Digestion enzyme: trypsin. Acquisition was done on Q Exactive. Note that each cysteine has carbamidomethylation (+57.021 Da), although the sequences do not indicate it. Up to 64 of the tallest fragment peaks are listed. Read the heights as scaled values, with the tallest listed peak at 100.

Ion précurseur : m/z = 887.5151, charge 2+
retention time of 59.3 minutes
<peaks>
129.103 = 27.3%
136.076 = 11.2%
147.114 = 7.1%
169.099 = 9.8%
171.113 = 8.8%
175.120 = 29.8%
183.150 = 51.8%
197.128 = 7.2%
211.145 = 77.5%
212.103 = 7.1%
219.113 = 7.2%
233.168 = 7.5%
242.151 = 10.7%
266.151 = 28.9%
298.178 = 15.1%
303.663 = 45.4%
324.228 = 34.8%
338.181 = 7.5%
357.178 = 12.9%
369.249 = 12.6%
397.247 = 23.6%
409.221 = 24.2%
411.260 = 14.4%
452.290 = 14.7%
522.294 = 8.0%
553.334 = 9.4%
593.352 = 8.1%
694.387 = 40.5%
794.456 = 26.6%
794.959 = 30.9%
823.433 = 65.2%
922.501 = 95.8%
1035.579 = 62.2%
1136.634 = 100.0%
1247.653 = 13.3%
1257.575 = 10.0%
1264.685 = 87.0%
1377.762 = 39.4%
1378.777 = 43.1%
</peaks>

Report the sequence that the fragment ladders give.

The precursor has m/z 887.5151 and charge 2+, which gives a neutral mass of 1773.016 Da.

Starting from water plus a proton (19.018), the y series reads from the C-terminus:
y1 175.120: +156.102 = R
y2 338.181: +163.061 = Y
y3 409.221: +71.040 = A
y4 522.294: +113.073 = L/I
y6 694.387: +172.093 = a gap, perhaps A + T
y7 823.433: +129.046 = E
y8 922.501: +99.068 = V
y9 1035.579: +113.078 = L/I
y10 1136.634: +101.055 = T
y11 1264.685: +128.051 = Q
y12 1377.762: +113.077 = L/I
Subtracting the last y ion from MH+: 396.26 = a gap, left open

Partial sequence: [gap 396.26]LQTLVE[gap 172.093]LAYR. Mass does not tell L from I, so L stands for either.

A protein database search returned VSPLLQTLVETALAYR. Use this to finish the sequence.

396.26: VSPL, 396.237 by calculation
172.093: TA, 172.085 by calculation
Total: 1773.004 Da calculated, 1773.016 Da from the precursor.

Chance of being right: 0.99
Peak assignments:
1136.634 → y10
922.501 → y8
1264.685 → y11
211.145 → internal PL
823.433 → y7
1035.579 → y9
183.150 → internal PL-CO
1378.777 → y12 13C
694.387 → y6
1377.762 → y12
324.228 → internal PLL
794.959 → y14(2+) 13C
175.120 → y1
266.151 → b3-H2O
794.456 → y14(2+)
409.221 → y3
397.247 → b4
298.178 → internal SPL
452.290 → internal PLLQ
411.260 → internal SPLL
1247.653 → y11-NH3
369.249 → a4
136.076 → imm Y
242.151 → internal LQ
169.099 → b2-H2O
553.334 → internal PLLQT
593.352 → y5
522.294 → y4
338.181 → y2